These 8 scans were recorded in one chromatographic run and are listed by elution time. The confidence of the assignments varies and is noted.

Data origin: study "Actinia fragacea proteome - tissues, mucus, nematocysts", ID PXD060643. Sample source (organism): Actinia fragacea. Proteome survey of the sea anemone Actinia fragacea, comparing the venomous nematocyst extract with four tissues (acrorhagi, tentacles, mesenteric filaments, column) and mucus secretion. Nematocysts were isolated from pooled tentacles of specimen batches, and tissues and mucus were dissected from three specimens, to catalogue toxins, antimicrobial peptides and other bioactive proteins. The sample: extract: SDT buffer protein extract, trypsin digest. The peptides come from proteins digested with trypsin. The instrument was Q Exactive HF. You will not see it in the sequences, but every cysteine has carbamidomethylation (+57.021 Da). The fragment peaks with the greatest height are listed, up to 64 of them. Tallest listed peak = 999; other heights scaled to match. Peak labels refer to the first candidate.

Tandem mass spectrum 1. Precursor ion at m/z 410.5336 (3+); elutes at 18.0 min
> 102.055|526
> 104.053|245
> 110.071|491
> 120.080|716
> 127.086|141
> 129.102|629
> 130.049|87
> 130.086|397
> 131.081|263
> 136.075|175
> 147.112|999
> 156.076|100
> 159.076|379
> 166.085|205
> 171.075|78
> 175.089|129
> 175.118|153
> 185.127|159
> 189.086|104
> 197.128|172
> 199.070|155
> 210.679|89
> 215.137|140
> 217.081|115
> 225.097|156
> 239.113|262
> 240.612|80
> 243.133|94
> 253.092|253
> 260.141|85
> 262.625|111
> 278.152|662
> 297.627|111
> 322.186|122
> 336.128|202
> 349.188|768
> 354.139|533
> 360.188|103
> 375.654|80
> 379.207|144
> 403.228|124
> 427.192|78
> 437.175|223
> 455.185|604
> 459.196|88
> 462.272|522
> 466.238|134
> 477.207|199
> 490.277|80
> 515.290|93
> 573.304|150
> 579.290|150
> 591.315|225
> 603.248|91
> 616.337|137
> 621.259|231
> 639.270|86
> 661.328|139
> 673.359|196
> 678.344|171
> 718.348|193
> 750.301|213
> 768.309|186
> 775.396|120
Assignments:
mz,ion
147.112,y1 +K
278.152,y2 +M
349.188,y3 +A
462.272,y4 +L
591.315,y5 +E
678.344,y6 +S
775.396,y7 +P
217.081,b2 +TD
354.139,b3 +H
455.185,b4 +T
639.270,b6 +PS
768.309,b7 +E
129.102,y1-H2O
130.086,y1-NH3
260.141,y2-H2O
573.304,y5-H2O
199.070,b2-H2O
336.128,b3-H2O
437.175,b4-H2O
621.259,b6-H2O
750.301,b7-H2O
375.654,b7-H2O(2+)
189.086,a2
427.192,a4
185.127,int LA
215.137,int EL-CO
225.097,int DH-CO
239.113,int HT
243.133,int EL
253.092,int DH
102.055,immonium E
104.053,immonium M
110.071,immonium H
Proposed peptide: TDHTPSELAMK - near certain
Precursor mass error: +2.6 ppm | Backbone bonds with an ion: 9 of 10 | Protein match: Fructose-bisphosphate aldolase (LOC116288771, A0A6P8H7K2) | Peptide ends: one end was not made by the enzyme | Residues the ladder does not order: T1-D2

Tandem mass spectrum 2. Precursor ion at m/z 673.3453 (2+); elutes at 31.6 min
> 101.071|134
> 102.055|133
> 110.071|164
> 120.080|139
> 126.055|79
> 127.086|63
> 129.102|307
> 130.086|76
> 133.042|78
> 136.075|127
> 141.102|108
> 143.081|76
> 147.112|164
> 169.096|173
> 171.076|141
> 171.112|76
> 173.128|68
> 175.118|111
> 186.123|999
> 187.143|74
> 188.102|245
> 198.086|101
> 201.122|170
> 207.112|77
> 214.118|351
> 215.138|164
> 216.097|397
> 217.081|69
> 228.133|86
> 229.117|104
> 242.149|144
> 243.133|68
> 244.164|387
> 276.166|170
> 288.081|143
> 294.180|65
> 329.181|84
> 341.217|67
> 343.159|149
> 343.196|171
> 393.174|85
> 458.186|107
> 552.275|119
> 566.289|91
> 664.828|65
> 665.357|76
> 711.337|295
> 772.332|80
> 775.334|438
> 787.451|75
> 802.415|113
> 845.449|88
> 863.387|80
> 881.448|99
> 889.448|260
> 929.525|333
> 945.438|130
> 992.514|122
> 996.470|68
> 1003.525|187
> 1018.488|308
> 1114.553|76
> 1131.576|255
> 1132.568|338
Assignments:
mz,ion
147.112,y1 +K
244.164,y2 +P
787.451,y7
1003.525,y9 +SE
1132.568,y10 +E
214.118,b2 +NV
343.159,b3 +E
129.102,y1-H2O
130.086,y1-NH3
1114.553,y10-H2O
186.123,a2
664.828,precursor-NH3(2+)
102.055,immonium E
Proposed peptide: NVESEETLTVPK - likely

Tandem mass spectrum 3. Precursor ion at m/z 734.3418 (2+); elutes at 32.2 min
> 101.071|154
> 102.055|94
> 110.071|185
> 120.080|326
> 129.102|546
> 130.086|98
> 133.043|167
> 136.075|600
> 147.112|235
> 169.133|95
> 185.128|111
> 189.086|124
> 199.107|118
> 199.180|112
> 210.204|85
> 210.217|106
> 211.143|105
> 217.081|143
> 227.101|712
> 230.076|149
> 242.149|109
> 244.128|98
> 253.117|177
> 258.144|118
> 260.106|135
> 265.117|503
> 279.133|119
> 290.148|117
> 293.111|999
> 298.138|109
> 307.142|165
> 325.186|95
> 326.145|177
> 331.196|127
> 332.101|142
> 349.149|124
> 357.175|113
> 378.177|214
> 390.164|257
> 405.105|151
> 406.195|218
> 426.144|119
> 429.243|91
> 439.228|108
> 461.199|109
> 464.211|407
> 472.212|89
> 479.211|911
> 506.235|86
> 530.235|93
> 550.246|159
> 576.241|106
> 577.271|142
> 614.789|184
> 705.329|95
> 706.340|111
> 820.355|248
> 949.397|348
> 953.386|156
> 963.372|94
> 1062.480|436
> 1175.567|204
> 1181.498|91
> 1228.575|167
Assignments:
mz,ion
147.112,y1 +K
307.142,y2 +C
378.177,y3 +A
506.235,y4 +Q
577.271,y5 +A
705.329,y6 +Q
820.355,y7 +D
949.397,y8 +E
1062.480,y9 +L
1175.567,y10 +I
293.111,b2 +YE
406.195,b3 +I
129.102,y1-H2O
130.086,y1-NH3
265.117,a2
101.071,immonium Q
102.055,immonium E
133.043,immonium C(cam)
136.075,immonium Y
Proposed peptide: YEILEDQAQACK - near certain
Precursor mass error: -1.4 ppm | Backbone bonds with an ion: 10 of 11 | Protein match: 14-3-3-like protein 2 (LOC116286467, A0A6P8H7Y1) | Peptide ends: one end was not made by the enzyme | Residues the ladder does not order: Y1-E2

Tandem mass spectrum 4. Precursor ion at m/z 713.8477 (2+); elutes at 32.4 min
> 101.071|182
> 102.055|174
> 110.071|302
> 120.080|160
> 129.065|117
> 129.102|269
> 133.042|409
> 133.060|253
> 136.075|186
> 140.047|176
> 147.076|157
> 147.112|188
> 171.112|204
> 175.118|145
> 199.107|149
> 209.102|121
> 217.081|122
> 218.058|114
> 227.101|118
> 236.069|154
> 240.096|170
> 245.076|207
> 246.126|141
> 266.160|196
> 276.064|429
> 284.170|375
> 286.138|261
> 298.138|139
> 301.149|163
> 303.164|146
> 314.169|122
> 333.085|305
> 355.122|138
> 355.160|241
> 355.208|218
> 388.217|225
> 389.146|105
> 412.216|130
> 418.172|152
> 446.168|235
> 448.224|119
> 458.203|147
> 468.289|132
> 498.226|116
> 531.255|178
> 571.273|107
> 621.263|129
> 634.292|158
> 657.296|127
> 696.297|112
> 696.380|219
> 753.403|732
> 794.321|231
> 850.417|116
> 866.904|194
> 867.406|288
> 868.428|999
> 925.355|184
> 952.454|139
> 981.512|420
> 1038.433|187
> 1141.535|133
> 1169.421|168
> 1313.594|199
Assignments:
mz,ion
147.112,y1 +K
284.170,y2 +H
355.208,y3 +A
468.289,y4 +L
696.380,y6 +PM
753.403,y7 +G
868.428,y8 +D
981.512,y9 +I
1141.535,y10 +C
571.273,y10(2+)
1313.594,y12 +GD
657.296,y12(2+)
171.112,b2 +IG
286.138,b3 +D
446.168,b4 +C
129.102,y1-H2O
266.160,y2-H2O
850.417,y8-H2O
418.172,a4
333.085,int GDC
389.146,int DCI
110.071,immonium H
133.042,immonium C(cam)
Proposed peptide: IGDCIDGPMLAHK - near certain
Precursor mass error: +4.5 ppm | Backbone bonds with an ion: 11 of 12 | Protein match: Dihydrolipoyl dehydrogenase (LOC116287806, A0A6P8H1U8) | Peptide ends: one end was not made by the enzyme | Residues the ladder does not order: P8-M9

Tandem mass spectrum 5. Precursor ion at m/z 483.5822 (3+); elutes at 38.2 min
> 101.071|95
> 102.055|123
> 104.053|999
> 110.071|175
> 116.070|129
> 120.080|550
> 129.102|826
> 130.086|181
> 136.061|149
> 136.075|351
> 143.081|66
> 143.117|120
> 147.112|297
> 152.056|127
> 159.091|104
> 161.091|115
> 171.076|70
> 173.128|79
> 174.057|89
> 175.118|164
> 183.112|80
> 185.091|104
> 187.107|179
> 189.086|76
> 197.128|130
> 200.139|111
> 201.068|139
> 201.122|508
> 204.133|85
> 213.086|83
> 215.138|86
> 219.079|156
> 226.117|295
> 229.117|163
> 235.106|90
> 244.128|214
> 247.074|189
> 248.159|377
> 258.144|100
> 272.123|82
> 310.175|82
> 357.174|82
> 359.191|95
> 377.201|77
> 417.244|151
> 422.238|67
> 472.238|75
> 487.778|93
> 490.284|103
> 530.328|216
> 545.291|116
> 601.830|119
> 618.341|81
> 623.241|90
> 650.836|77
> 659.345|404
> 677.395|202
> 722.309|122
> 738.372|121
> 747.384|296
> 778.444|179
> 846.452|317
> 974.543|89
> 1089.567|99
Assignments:
mz,ion
147.112,y1 +K
248.159,y2 +T
377.201,y3 +E
490.284,y4 +L
618.341,y5 +Q
747.384,y6 +E
846.452,y7 +V
974.543,y8 +K
487.778,y8(2+)
1089.567,y9 +D
545.291,y9(2+)
601.830,y10(2+) +L
659.345,y11(2+) +D
247.074,b2 +MD
129.102,y1-H2O
130.086,y1-NH3
116.070,y2-NH3(2+)
359.191,y3-H2O
650.836,y11-NH3(2+)
219.079,a2
357.174,int VEQ
472.238,int DLDK
101.071,immonium Q
102.055,immonium E
104.053,immonium M
Proposed peptide: MDLDKVEQLETK - near certain
Precursor mass error: +1.3 ppm | Backbone bonds with an ion: 11 of 11 | Protein match: Intraflagellar transport protein 74 homolog (LOC116293061, A0A6P8HMR9) | Peptide ends: one end was not made by the enzyme | Residues the ladder does not order: none

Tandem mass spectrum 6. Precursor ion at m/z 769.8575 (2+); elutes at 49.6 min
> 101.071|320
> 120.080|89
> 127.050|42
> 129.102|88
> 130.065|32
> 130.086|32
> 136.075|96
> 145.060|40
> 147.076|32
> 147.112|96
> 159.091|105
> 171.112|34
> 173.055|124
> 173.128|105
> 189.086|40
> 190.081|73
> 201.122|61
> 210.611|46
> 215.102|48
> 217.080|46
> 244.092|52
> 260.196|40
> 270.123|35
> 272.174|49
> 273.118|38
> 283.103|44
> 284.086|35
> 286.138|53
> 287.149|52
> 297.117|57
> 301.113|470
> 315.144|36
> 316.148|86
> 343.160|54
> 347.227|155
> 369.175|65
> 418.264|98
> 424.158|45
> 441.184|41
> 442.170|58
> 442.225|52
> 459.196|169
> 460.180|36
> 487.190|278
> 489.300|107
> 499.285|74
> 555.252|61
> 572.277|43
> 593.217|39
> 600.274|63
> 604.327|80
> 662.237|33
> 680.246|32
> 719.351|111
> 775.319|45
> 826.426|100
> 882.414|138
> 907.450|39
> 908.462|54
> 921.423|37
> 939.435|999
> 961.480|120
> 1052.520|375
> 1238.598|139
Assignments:
mz,ion
147.112,y1 +K
260.196,y2 +L
347.227,y3 +S
418.264,y4 +A
489.300,y5 +A
604.327,y6 +D
719.351,y7 +D
882.414,y8 +Y
939.435,y9 +G
1052.520,y10 +I
1238.598,y11 +W
173.055,b2 +GD
301.113,b3 +Q
487.190,b4 +W
600.274,b5 +I
129.102,y1-H2O
130.086,y1-NH3
921.423,y9-H2O
283.103,b3-H2O
284.086,b3-NH3
145.060,a2
273.118,a3
459.196,a4
572.277,a5
171.112,int IG
173.128,int SL-CO
201.122,int SL
244.092,int DQ
287.149,int QW-CO
315.144,int QW
101.071,immonium Q
136.075,immonium Y
159.091,immonium W
Proposed peptide: GDQWIGYDDAASLK - near certain
Precursor mass error: -2.9 ppm | Backbone bonds with an ion: 12 of 13 | Protein match: Acidic mammalian chitinase-like (LOC116288316, A0A6P8HE76) | Peptide ends: one end was not made by the enzyme | Residues the ladder does not order: G1-D2

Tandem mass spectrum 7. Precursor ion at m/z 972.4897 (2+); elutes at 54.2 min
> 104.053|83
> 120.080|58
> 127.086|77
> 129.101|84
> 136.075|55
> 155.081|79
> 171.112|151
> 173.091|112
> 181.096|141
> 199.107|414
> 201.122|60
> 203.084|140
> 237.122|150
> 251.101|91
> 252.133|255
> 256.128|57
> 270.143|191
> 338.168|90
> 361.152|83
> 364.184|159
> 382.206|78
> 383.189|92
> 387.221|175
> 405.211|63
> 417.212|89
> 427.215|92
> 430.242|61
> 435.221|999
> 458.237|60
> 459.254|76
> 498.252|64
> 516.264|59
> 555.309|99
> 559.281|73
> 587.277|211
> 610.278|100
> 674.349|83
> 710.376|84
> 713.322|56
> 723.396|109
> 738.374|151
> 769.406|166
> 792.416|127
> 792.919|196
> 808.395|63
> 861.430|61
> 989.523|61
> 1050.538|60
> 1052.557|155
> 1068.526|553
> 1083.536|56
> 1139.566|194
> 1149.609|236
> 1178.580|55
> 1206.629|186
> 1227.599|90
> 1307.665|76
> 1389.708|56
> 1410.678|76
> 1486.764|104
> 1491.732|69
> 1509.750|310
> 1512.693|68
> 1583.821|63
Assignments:
mz,ion
237.122,y2 +AF
338.168,y3 +T
435.221,y4 +P
861.430,y8
989.523,y9 +K
1389.708,y13
1486.764,y14 +P
1583.821,y15 +P
792.416,y15(2+)
203.084,b2 +MA
361.152,b4 +TG
713.322,b8
1083.536,b11 +LEK
1410.678,b14 +PTE
1509.750,b15 +V
417.212,y4-H2O
808.395,b9-H2O
1491.732,b15-H2O
252.133,int GPP
256.128,int TGP
270.143,int PTA
427.215,int PTEV
498.252,int PGTLE
104.053,immonium M
120.080,immonium F
792.919,y15(2+) iso1
Proposed peptide: MATGPPGTLEKPTEVPTAF - near certain
Precursor mass error: -3.2 ppm | Backbone bonds with an ion: 11 of 18 | Protein match: Cytochrome c oxidase subunit 5B, mitochondrial-like (LOC116293576, A0A6P8HW62) | Peptide ends: one end was not made by the enzyme | Residues the ladder does not order: M1-A2, T3-G4, G7-T8, L9-E10, P12-E14, A18-F19

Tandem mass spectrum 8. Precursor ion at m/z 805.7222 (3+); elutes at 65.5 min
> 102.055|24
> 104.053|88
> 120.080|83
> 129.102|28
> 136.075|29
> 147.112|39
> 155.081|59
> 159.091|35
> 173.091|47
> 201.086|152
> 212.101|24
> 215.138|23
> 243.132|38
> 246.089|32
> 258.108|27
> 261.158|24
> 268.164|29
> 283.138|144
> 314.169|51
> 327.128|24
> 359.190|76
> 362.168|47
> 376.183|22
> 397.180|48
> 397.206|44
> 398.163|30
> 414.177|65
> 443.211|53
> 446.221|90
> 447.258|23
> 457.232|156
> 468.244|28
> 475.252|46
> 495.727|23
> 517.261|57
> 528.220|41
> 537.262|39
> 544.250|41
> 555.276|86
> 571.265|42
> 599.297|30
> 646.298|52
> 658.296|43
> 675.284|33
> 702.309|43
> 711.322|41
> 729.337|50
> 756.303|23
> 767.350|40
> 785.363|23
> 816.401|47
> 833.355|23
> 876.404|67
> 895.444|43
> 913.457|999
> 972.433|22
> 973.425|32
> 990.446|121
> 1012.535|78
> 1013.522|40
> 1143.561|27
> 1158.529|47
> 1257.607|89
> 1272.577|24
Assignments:
mz,ion
147.112,y1 +K
359.190,y3 +PD
446.221,y4 +S
517.261,y5 +A
646.298,y6 +E
816.401,y8 +GI
913.457,y9 +P
457.232,y9(2+)
1143.561,y11 +MV
1257.607,y12 +N
201.086,b2 +AE
314.169,b3 +I
443.211,b4 +E
571.265,b5 +Q
658.296,b6 +S
729.337,b7 +A
876.404,b8 +F
990.446,b9 +N
1158.529,b11 +PA
1272.577,b12 +N
129.102,y1-H2O
895.444,y9-H2O
711.322,b7-H2O
972.433,b9-H2O
973.425,b9-NH3
173.091,a2
155.081,int PG
212.101,int NP
215.138,int EI-CO
243.132,int EI
246.089,int NM
258.108,int EQ
268.164,int PGI
283.138,int NPA
397.180,int NPAN
397.206,int PGIE
414.177,int PANM
468.244,int PGIEA
555.276,int PGIEAS
102.055,immonium E
104.053,immonium M
120.080,immonium F
Proposed peptide: AEIEQSAFNPANMVPGIEASPDK - near certain
Precursor mass error: +1.0 ppm | Backbone bonds with an ion: 17 of 22 | Protein match: Catalase (LOC116300772, A0A6P8IFP3) | Peptide ends: one end was not made by the enzyme | Residues the ladder does not order: A1-E2, P10-A11, M13-V14, G16-I17, P21-D22